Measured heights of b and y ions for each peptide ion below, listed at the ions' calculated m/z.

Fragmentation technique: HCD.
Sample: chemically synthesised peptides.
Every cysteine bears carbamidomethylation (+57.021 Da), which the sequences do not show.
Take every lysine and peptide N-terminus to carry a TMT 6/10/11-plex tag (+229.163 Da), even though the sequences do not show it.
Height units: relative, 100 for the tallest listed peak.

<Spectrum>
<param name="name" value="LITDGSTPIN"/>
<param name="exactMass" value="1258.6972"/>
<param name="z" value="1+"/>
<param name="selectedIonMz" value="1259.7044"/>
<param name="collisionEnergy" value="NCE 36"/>
<moz>343.25 456.34 557.39 672.41 729.43 816.47 917.51</moz>
<rel>100 59 25 89 32 51 25</rel>
<annotation>"b1" "b2" "b3" "b4" "b5" "b6" "b7"</annotation>
</Spectrum>

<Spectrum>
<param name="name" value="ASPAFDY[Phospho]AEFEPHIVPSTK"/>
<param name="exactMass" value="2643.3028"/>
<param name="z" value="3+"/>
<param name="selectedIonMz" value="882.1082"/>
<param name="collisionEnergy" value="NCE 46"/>
<moz>301.21 376.28 388.24 477.32 485.29 556.33 564.36 661.41 703.40 760.48 818.42 873.56 1061.45 1132.49 1261.53 1537.65</moz>
<rel>41 35 55 22 4 46 17 100 21 19 65 3 11 5 11 3</rel>
<annotation>"b1" "y1" "b2" "y2" "b3" "b4" "y3" "y4" "b5" "y5" "b6" "y6" "b7" "b8" "b9" "b11"</annotation>
</Spectrum>

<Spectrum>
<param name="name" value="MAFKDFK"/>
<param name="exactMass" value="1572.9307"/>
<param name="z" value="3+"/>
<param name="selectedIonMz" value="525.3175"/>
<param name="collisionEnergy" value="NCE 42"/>
<moz>361.21 376.28 432.25 468.79 498.32 523.34 526.30 571.85 579.32 599.84 607.37 638.37 995.63 1051.60</moz>
<rel>73 49 52 6 9 100 64 13 20 4 30 30 1 2</rel>
<annotation>"b1" "y1" "b2" "b4^2" "y4^2" "y2" "b5^2" "y5^2" "b3" "b6^2" "y6^2" "y3" "y4" "b5"</annotation>
</Spectrum>